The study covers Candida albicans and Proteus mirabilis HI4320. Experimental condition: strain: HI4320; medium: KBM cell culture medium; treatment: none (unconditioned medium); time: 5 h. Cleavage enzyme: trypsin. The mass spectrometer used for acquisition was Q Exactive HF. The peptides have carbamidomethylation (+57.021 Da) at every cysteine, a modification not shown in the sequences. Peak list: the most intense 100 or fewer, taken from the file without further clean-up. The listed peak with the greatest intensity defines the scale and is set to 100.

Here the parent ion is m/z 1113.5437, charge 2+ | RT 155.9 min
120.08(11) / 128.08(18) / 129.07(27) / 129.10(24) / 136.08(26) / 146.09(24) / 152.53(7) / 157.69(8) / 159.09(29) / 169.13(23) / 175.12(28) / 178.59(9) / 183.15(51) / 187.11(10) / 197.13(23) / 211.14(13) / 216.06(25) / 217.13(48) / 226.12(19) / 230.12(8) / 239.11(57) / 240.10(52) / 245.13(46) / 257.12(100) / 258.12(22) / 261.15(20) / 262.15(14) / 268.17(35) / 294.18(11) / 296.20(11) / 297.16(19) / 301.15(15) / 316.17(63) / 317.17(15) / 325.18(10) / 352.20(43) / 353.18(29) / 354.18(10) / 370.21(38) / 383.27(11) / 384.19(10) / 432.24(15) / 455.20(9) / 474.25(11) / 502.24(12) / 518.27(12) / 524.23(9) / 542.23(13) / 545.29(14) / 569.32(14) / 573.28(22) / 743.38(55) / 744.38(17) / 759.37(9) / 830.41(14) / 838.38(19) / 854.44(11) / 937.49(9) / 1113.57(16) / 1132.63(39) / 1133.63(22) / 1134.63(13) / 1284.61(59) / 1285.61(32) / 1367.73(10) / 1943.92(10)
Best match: QQIPFAWAPGWNSPQAWNK
P(correct): 90%
Competing matches: none
Mods: none
Theoretical neutral mass: 2225.0807 Da
Precursor mass error: -3.5 ppm
Explained intensity: 49%
Bond coverage: 7 of 18
Measured neutral mass: 2225.073 Da
Order not fixed by the main ion series: P4-A8, P9-N12, P14-Q15, A16-W17, N18-K19
Annotation: imm F at 120.08; y1-H2O at 129.10; imm W at 159.09; internal APG at 226.12; b2-H2O at 239.11; b2-NH3 at 240.10; b2 at 257.12; y2 at 261.15; internal PQA at 297.16; internal PFA at 316.17; internal PFA 13C at 317.17; b3-H2O at 352.20; b3-NH3 at 353.18; b3 at 370.21; internal SPQA at 384.19; y4 at 518.27; internal PGWNS at 542.23; internal PFAWA at 573.28; y6 at 743.38; y6 13C at 744.38; y7 at 830.41; y11 at 1284.61; y11 13C at 1285.61